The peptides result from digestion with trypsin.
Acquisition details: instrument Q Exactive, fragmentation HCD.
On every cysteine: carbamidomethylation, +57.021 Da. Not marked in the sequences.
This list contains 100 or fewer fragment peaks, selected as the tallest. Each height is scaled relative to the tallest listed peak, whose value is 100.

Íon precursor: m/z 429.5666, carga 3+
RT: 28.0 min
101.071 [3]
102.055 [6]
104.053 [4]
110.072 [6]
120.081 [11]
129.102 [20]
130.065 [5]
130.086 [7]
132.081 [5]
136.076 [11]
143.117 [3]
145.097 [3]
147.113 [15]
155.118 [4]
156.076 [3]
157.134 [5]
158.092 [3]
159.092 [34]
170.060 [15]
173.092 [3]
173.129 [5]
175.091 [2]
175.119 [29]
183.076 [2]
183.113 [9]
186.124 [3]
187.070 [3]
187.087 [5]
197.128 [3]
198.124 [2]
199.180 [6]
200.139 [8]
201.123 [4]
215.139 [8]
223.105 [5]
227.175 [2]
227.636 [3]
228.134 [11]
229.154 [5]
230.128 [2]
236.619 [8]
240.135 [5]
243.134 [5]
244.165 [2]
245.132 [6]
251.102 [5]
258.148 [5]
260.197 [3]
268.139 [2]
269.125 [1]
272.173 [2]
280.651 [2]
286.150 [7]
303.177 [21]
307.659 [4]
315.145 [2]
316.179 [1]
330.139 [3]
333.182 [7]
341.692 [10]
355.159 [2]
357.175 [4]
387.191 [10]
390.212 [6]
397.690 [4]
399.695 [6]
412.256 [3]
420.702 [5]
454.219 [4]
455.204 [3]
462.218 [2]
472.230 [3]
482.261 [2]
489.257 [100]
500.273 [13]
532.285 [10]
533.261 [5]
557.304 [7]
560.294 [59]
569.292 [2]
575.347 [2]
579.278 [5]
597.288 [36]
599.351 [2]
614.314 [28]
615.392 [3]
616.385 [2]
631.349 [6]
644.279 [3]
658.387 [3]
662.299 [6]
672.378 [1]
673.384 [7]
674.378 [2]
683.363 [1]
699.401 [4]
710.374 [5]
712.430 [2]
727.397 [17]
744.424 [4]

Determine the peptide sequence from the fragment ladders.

Precursor m/z 429.5666 at 3+ works out to 1285.678 Da neutral mass.

y series, read from the C-terminus, beginning at water plus a proton (19.018):
y1 175.119: +156.101 = R
y2 303.177: +128.058 = Q
y3 489.257: +186.080 = W
y4 560.294: +71.037 = A
y5 673.384: +113.090 = L/I
Gap from the last y ion to MH+: 613.30 = an unread stretch

The b series is read from the N-terminus and starts from a proton (1.007):
b2 258.148: +257.141 = a gap, perhaps E + K, or R + T
b3 387.191: +129.043 = E
b4 500.273: +113.082 = L/I
b5 614.314: +114.041 = N
b6 727.397: +113.083 = L/I

What the steps support is [257.141 Da]ELNLAWQR; they leave the rest open. Mass does not tell L from I, so L stands for either.

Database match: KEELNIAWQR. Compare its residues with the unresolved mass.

257.141 Da is KE, whose residues add up to 257.138.
Peptide mass: 1285.678 Da (calculated).

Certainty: 99%
Labelled peaks:
y1	175.119
y2	303.177
y3	489.257
y3(2+)	245.132
y4	560.294
y4(2+)	280.651
y5	673.384
b2	258.148
b3	387.191
b4	500.273
b5	614.314
b5(2+)	307.659
b6	727.397
y1-17	158.092
y2-17	286.150
y3-17	472.230
y3-17(2+)	236.619
b2-18	240.135
b4-18	482.261
b5-17	597.288
b6-17	710.374
a6	699.401
LN-28 internal	200.139
EL-28 internal	215.139
LN internal	228.134
EL internal	243.134
WQ internal	315.145
ELN internal	357.175
LNIA internal	412.256
imm Q	101.071
imm E	102.055
imm W	159.092